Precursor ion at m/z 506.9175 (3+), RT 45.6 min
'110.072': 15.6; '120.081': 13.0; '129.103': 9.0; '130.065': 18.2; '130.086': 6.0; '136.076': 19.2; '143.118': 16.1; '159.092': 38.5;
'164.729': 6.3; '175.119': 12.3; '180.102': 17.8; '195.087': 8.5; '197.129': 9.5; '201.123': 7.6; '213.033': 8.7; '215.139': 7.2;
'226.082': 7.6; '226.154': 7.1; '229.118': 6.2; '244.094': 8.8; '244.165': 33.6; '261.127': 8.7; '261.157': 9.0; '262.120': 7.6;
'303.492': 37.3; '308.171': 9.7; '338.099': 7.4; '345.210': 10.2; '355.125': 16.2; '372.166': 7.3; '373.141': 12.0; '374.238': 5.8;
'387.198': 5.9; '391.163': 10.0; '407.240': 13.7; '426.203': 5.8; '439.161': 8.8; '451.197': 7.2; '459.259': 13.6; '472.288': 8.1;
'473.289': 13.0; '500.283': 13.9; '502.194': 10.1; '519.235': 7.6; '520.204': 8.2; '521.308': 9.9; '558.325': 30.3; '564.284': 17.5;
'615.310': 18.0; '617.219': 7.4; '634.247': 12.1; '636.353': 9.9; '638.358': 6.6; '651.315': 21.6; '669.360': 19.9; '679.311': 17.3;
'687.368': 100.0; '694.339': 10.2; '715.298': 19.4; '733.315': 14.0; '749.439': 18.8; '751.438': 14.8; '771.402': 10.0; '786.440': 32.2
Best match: ENEFNVVEVNTPK (99%)
Modified residues: none
Elemental formula: C66H103N17O24
Calculated mass: 1517.7362 Da
Precursor error: -3.6 ppm
Backbone bonds with an ion: 10 of 12
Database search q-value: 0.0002
Protein: Nucleoplasmin-like protein (Nlp, Q27415)
Position in protein: 45-57
Residues whose order the peaks leave open: E1-N2, P12-K13
Fragment ions:
120.081: immonium F
129.103: y(1)-18
130.086: y(1)-17
201.123: int. VE-28
226.082: b(2)-18
226.154: y(2)-18
229.118: int. VE
244.094: b(2)
244.165: y(2)
262.120: int. FN
345.210: y(3)
355.125: b(3)-18
373.141: b(3)
391.163: int. NEF
459.259: y(4)
500.283: y(9)^2+
502.194: b(4)-18
520.204: b(4)
558.325: y(5)
617.219: b(5)-17
634.247: b(5)
669.360: y(6)-18
687.368: y(6)
715.298: b(6)-18
733.315: b(6)
786.440: y(7)
Probably co-isolated: HGLVEDWDLM(+15.99)ER [z=3] - y(1) 175.119, b(2) 195.087, b(3) 308.171, b(4) 407.240, y(3) 451.197, y(4) 564.284, y(5) 679.311

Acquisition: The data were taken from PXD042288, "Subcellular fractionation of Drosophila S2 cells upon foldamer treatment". Sample source (organism): Drosophila melanogaster. Sample details: material: cultured cells; medium: Schneider's Drosophila medium; time: 48 h. Proteolytic enzyme: trypsin. MS/MS on Q Exactive HF, fragmentation by HCD.